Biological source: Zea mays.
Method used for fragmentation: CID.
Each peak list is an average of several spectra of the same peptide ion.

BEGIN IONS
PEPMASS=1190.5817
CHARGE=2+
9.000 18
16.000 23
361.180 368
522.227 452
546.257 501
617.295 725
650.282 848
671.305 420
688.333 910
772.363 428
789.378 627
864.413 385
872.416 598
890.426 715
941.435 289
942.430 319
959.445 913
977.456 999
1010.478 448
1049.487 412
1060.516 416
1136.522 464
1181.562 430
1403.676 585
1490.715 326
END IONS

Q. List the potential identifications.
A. NFVGQAATTSPGLSGQTIQESMR
Confidence: 0.99

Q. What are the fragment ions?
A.
522.227	y4
650.282	y5
864.413	y7
1049.487	y9
1136.522	y10
1403.676	y13
1490.715	y14
1010.478	y20^2
361.180	b3
546.257	b5
617.295	b6
688.333	b7
789.378	b8
890.426	b9
977.456	b10
671.305	b7-NH3
872.416	b9-H2O
959.445	b10-H2O
1181.562	p-H2O^2